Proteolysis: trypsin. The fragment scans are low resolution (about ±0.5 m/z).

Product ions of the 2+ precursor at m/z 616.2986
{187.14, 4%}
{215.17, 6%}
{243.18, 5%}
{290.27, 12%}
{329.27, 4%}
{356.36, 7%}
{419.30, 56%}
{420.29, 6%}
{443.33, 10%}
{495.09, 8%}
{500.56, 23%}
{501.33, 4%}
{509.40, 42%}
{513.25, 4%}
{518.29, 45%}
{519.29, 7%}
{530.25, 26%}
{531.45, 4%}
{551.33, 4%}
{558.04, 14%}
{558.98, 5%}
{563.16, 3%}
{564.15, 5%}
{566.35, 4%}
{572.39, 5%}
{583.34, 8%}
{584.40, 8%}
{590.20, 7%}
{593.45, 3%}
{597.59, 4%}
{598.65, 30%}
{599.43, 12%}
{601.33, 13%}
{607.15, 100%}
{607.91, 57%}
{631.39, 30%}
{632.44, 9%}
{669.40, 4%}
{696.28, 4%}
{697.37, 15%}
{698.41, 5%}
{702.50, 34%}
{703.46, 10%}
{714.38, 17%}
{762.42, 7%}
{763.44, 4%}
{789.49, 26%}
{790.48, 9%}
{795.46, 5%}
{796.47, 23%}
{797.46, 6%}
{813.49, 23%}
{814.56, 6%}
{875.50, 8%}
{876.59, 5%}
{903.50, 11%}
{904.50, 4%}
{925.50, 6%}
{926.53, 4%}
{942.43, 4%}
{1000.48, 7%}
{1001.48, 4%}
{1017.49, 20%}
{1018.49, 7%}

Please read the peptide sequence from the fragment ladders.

With a charge of 2+, the precursor at m/z 616.2986 amounts to 1230.583 Da as a neutral molecule.

From the C-terminus, the y series, with water plus one proton (19.018) as its origin:
y2 290.27: +271.25 = tentatively D + R, order unknown
y3 419.30: +129.03 = E
y4 518.29: +98.99 = V
y5 631.39: +113.10 = L/I
y6 702.50: +71.11 = A
y7 789.49: +86.99 = S
y8 903.50: +114.01 = N
y9 1017.49: +113.99 = N
Delta (MH+ - last y): 214.10 = tentatively D + V, or L/I + T, order unknown

b series read N-terminus first; origin at a proton (1.007):
b2 215.17: +214.16 = tentatively D + V, or L/I + T, order unknown
b3 329.27: +114.10 = N
b4 443.33: +114.06 = N
b5 530.25: +86.92 = S
b6 601.33: +71.08 = A
b7 714.38: +113.05 = L/I
b8 813.49: +99.11 = V
b9 942.43: +128.94 = E
What is left from the last b ion to MH+ less water: 271.15 = tentatively D + R, order unknown

These singly charged ions give only part of the sequence: (214.16 Da)NNSALVE(271.25 Da). I and L are not distinguished.

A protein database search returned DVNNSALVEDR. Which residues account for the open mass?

214.16: DV, 214.095 by calculation
271.25: DR, 271.128 by calculation
Its calculated mass is 1230.584 Da, and the precursor gives 1230.583.

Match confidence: secure, 99%
Ions assigned: precursor-H2O++ = 607.15 | y3 = 419.30 | y4 = 518.29 | y9++ = 509.40 | y6 = 702.50 | y5 = 631.39 | b5 = 530.25 | y7 = 789.49 | b8-NH3 = 796.47 | b8 = 813.49 | y9 = 1017.49 | b7 = 714.38 | b7-NH3 = 697.37 | b6 = 601.33 | y2 = 290.27 | y8 = 903.50 | b4 = 443.33 | y6 M+1 = 703.46 | y5 M+1 = 632.44 | y7 M+1 = 790.48 | b6-H2O = 583.34 | y9-NH3 = 1000.48 | y9 M+1 = 1018.49 | y4 M+1 = 519.29 | b8-NH3 M+1 = 797.46 | b2 = 215.17 | y3 M+1 = 420.29 | b8 M+1 = 814.56 | b9-NH3 = 925.50 | b8-H2O = 795.46 | b7-NH3 M+1 = 698.41 | b3 = 329.27 | b9 = 942.43 | b9-NH3 M+1 = 926.53 | y8 M+1 = 904.50 | y9-NH3 M+1 = 1001.48 | b5-NH3 = 513.25 | a2 = 187.14